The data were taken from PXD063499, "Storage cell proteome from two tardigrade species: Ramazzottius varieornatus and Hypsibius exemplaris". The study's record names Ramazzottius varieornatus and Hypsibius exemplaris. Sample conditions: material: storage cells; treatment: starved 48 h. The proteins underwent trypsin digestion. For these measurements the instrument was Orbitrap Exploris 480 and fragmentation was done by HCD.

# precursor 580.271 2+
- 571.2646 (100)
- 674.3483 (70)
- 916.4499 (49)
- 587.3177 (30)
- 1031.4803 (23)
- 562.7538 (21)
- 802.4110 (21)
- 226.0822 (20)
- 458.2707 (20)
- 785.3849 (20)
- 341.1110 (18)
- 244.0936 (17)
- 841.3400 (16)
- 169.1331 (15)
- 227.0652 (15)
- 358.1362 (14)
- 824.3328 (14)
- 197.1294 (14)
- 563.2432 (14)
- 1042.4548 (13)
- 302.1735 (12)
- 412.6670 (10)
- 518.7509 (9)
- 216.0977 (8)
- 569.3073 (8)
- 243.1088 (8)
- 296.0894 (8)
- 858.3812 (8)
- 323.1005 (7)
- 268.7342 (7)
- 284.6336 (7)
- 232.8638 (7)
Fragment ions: 571.2646 [precursor-H2O²⁺], 674.3483 [y6], 916.4499 [y8], 587.3177 [y5], 1031.4803 [y9], 802.4110 [y7], 226.0822 [b2-H2O], 458.2707 [y4], 785.3849 [y7-NH3], 341.1110 [b3-NH3], 244.0936 [b2], 841.3400 [b7-NH3], 169.1331 [internal PV-CO], 227.0652 [b2-NH3], 358.1362 [b3], 197.1294 [internal PV], 302.1735 [y3], 518.7509 [b9-H2O²⁺], 216.0977 [a2], 569.3073 [y5-H2O], 243.1088 [internal NQ], 858.3812 [b7]
Candidate: QDNQSERPVS - 0.99
PTMs: none
Chemical formula: C45H74N16O20
Cleavages seen: 7 of 9
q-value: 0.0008
From protein: Vitellogenin domain-containing protein (RvY_01091-1, A0A1D1UL60)
Residues: 2134-2143
Precursor neutral mass: 1158.527 Da
Cleavage: one end was not made by the enzyme